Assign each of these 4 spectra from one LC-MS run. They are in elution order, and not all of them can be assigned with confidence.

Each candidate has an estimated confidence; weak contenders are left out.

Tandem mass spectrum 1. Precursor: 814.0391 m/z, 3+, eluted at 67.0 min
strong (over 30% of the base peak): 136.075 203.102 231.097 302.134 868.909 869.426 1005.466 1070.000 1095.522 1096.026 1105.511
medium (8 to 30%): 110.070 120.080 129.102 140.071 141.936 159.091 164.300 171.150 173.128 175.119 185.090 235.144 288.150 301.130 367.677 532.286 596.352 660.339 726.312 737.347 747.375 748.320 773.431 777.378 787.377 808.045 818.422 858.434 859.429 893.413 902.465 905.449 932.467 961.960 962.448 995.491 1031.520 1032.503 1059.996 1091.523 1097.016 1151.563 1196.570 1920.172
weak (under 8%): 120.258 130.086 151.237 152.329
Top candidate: TEAESWYQTKYEELQQTAGR with a sodium ion in place of a proton (+21.982 Da); the site is not settled, probable
Ion assignments: 231.097 is b2, 203.102 is a2, 1070.000 is y17++, 1005.466 is y16++, 1105.511 is y18++, 136.075 is immonium Y, 868.909 is y14++, 302.134 is b3, 1097.016 is y18-NH3++, 660.339 is y6, 808.045 is prec-H2O+++, 532.286 is y5, 961.960 is y15++, 902.465 is y8, 787.377 is y13++, 773.431 is y7, 175.119 is y1, 159.091 is immonium W

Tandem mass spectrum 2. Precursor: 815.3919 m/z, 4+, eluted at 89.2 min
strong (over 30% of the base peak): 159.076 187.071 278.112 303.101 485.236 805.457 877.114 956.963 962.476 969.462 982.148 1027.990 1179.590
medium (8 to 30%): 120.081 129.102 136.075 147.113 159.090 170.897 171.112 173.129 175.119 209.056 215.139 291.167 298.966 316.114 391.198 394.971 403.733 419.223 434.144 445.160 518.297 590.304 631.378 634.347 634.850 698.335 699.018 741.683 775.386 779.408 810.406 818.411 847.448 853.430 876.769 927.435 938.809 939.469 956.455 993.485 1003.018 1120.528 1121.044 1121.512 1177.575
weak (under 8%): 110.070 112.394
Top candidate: DAEEWFFTKTEELNREVATN[Deamidated]SELVQSGK, likely / DAEEWFFTKTEELN[Deamidated]REVATNSELVQSGK, unlikely
Positional isomers that this scan does not fully resolve.
Ion assignments for the leading candidate: 187.071 is b2, 159.076 is a2, 962.476 is y9, 518.297 is y5, 291.167 is y3, 129.102 is y1-H2O, 120.081 is immonium F, 631.378 is y6, 938.809 is y24+++, 159.090 is immonium W, 419.223 is y4, 847.448 is y8, 876.769 is y23+++, 445.160 is b4, 993.485 is y18-H2O++, 316.114 is b3, 147.113 is y1

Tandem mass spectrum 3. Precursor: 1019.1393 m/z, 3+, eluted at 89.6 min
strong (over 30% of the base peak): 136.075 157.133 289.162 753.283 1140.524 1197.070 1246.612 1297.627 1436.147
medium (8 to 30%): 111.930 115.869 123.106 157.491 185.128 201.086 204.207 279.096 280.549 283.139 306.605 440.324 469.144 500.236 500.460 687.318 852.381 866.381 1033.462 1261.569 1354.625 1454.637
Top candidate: ALYDAELSQMQTHISDTSVVLSM[Oxidation]DN[Deamidated]NR, probable
Intensity explained: 61%
Ion assignments: 289.162 is y2, 136.075 is immonium Y, 157.133 is a2, 1197.070 is y21++, 1140.524 is y20++, 753.283 is y6, 1436.147 is y25++, 185.128 is b2, 1261.569 is y22++, 1454.637 is y13, 866.381 is y7, 1354.625 is y24++, 279.096 is int(YD), 201.086 is int(AE)

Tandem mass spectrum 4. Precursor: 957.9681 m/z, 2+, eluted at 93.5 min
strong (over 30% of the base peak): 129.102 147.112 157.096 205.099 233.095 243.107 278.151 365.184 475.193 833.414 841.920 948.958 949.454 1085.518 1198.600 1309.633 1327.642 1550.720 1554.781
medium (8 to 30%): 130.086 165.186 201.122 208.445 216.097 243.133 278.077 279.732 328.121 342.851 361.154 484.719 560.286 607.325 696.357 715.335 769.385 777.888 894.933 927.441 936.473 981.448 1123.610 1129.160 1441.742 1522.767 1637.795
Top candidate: TMQNLEIELQSQLSMK, carrying a sodium ion in place of a proton (+21.982 Da) at an undetermined site, probable
Ion assignments: 949.454 is prec-NH3++, 365.184 is y3, 841.920 is y14++, 1327.642 is y11, 205.099 is a2, 948.958 is prec-H2O++, 147.112 is y1, 1198.600 is y10, 1085.518 is y9, 1554.781 is y13, 278.151 is y2, 233.095 is b2, 1550.720 is b13, 1309.633 is y11-H2O, 833.414 is y14-NH3++, 243.107 is int(QN), 129.102 is y1-H2O, 475.193 is b4, 981.448 is b8, 361.154 is b3, 1637.795 is b14, 777.888 is y13++, 130.086 is y1-NH3, 201.122 is int(LS), 216.097 is int(QS), 243.133 is int(LE), 769.385 is y13-NH3++

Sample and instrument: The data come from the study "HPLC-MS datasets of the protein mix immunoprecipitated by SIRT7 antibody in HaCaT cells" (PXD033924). Sample origin: Homo sapiens. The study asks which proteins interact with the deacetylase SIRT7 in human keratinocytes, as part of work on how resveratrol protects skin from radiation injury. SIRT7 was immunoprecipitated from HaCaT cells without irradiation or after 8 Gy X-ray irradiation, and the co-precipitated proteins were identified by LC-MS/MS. The sample: strain: HaCaT; material: keratinocyte cell lysate; medium: DMEM with 10% fetal bovine serum. The protease here was trypsin. Instrument used: Orbitrap Fusion. Fragmentation used: HCD.